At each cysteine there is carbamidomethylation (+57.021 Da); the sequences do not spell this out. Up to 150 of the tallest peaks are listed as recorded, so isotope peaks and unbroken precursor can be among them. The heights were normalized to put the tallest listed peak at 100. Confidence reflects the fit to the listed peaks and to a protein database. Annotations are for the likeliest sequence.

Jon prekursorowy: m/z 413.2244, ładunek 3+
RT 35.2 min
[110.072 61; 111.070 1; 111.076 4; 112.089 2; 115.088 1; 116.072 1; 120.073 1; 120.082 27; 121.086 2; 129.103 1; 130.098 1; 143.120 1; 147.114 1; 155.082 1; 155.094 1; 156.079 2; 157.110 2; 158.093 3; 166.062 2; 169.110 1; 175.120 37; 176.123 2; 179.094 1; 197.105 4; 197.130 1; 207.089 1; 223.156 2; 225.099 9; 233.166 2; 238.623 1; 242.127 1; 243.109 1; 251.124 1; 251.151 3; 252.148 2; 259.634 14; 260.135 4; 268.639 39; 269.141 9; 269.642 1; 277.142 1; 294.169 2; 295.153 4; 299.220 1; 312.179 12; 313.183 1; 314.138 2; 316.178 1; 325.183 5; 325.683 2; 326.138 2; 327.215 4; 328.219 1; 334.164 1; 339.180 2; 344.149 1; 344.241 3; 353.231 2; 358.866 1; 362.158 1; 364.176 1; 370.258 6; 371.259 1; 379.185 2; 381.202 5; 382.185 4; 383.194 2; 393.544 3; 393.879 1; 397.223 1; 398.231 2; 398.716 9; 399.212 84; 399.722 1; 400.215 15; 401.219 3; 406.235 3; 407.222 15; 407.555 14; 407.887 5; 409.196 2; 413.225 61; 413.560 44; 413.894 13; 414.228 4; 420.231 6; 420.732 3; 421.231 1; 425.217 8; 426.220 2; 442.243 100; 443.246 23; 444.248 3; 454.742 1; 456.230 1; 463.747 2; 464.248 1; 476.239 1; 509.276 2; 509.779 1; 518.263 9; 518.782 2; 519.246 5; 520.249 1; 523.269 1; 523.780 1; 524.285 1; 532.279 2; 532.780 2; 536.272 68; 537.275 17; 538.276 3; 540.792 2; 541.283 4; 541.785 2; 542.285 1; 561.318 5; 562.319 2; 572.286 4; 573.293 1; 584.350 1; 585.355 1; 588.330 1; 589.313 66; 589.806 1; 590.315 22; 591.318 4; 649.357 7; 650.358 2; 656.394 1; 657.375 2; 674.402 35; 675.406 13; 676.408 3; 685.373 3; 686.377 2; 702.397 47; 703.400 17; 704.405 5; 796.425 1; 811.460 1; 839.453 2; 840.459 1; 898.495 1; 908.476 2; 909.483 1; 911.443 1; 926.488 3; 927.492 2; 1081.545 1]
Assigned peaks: y1 +R 175.120, y2 +H 312.179, y3 +S 399.212, y4 +H 536.272, y4^2 268.639, y5 +L 649.357, y5^2 325.183, y6 +F 796.425, y6^2 398.716, y7^2 +D 456.230, y9^2 +GL 541.283, b3 +RGL 327.215, b4 +D 442.243, b5 +F 589.313, b6 +L 702.397, b7 +H 839.453, b7^2 420.231, b8 +S 926.488, b8^2 463.747, b9^2 +H 532.279, y1-18 157.110, y1-17 158.093, y2-18 294.169, y2-17 295.153, y3-18 381.202, y3-17 382.185, y4-18 518.263, y4-17 519.246, y4-18^2 259.634, y5-18^2 316.178, b2-17 197.105, b4-17 425.217, b5-17 572.286, b6-17 685.373, b8-18 908.476, b8-18^2 454.742, b9-18^2 523.269, a3 299.220, a5 561.318, a6 674.402, a7 811.460, a8 898.495, parent-18^3 407.222, parent^3 413.225, internal HS-18 207.089, internal LH-28 223.156, internal HS 225.099, internal LH 251.151, internal HSH-18 344.149, internal HSH 362.158, immonium H 110.072, immonium R-17 112.089, immonium F 120.082, immonium H iso1 111.076, immonium F iso1 121.086, y1 iso1 176.123, y4-18^2 iso1 260.135, y4^2 iso1 269.141, y4^2 iso2 269.642, y2 iso1 313.183, y5^2 iso1 325.683, b3 iso1 328.219, y3 iso1 400.215, y3 iso2 401.219, parent-18^3 iso1 407.555, parent-18^3 iso2 407.887, parent^3 iso1 413.560, parent^3 iso2 413.894, parent^3 iso3 414.228, b7^2 iso1 420.732, b7^2 iso2 421.231, b4-17 iso1 426.220, b4 iso1 443.246, b4 iso2 444.248, b8^2 iso1 464.248, y4-17 iso1 520.249, b9^2 iso1 532.780, y4 iso1 537.275, y4 iso2 538.276, y9^2 iso1 541.785, y9^2 iso2 542.285, a5 iso1 562.319, b5-17 iso1 573.293, b5 iso1 590.315, b5 iso2 591.318, y5 iso1 650.358, a6 iso1 675.406, a6 iso2 676.408, b6-17 iso1 686.377, b6 iso1 703.400, b6 iso2 704.405, b7 iso1 840.459, b8-18 iso1 909.483, b8 iso1 927.492
Best match: RGLDFLHSHR (prob. 0.99)
Molecular formula: C54H84N20O14
Calculated monoisotopic mass: 1236.6476 Da
Explained intensity: 94%
Bonds covered: 8 of 9
Protein: Cyclin-dependent kinase 6 (CDK6, Q00534)
Precursor neutral mass: 1236.651 Da

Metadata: Sample: Homo sapiens. Fragmentation by HCD.